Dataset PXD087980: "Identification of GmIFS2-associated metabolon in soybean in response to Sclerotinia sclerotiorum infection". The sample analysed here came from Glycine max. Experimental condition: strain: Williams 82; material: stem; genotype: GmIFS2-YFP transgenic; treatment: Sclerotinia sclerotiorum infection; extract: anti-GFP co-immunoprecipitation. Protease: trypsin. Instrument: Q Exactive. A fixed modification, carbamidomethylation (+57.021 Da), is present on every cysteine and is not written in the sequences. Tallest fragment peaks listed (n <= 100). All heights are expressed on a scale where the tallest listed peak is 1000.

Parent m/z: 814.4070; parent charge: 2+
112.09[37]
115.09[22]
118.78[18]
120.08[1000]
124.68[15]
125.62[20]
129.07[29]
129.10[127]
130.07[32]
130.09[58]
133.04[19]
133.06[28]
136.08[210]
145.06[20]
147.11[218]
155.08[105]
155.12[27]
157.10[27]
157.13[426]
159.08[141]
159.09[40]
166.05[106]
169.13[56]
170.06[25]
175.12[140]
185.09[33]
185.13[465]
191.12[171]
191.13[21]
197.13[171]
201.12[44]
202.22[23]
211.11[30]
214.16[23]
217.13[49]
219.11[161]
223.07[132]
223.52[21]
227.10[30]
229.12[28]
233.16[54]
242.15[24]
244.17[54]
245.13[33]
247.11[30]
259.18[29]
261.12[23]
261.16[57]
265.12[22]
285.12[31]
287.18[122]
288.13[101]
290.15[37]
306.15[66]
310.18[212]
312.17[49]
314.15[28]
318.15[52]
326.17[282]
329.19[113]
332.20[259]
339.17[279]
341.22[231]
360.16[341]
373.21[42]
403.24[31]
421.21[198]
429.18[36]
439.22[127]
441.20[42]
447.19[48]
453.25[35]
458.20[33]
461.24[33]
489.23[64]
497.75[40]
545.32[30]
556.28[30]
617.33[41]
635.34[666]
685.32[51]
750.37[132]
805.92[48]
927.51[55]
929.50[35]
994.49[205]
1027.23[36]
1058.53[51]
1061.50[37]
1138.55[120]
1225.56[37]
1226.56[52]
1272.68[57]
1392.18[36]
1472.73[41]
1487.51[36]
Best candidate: AIFASGSPFDPVEYK - 0.99
Chemical formula: C77H110N16O23
Monoisotopic mass: 1626.7930 Da
Cleavages seen: 10 of 14
Neutral mass: 1626.799 Da
Order taken from the database: A1-I2, G6-S7, P8-F9, P11-V12
Fragment assignments: 147.11 = y1 +K, 310.18 = y2 +Y, 439.22 = y3 +E, 635.34 = y5 +PV, 750.37 = y6 +D, 994.49 = y8 +PF, 497.75 = y8++, 1138.55 = y10 +GS, 185.13 = b2 +AI, 332.20 = b3 +F, 403.24 = b4 +A, 129.10 = y1-H2O, 130.09 = y1-NH3, 421.21 = y3-H2O, 617.33 = y5-H2O, 489.23 = y8-NH3++, 157.13 = a2, 145.06 = SG internal, 157.10 = SP-CO internal, 159.08 = AS internal, 169.13 = PV-CO internal, 185.09 = SP internal, 191.12 = FA-CO internal, 197.13 = PV internal, 201.12 = VE-CO internal, 211.11 = VE-H2O internal, 217.13 = PF-CO internal, 219.11 = FA internal, 229.12 = VE internal, 233.16 = IF-CO internal, 245.13 = PF internal, 261.16 = IF internal, 288.13 = FAS-H2O internal, 306.15 = FAS internal, 326.17 = PVE internal, 360.16 = PFD internal, 441.20 = DPVE internal, 447.19 = SPFD internal, 556.28 = PFDPV internal, 685.32 = PFDPVE internal, 120.08 = F immonium, 136.08 = Y immonium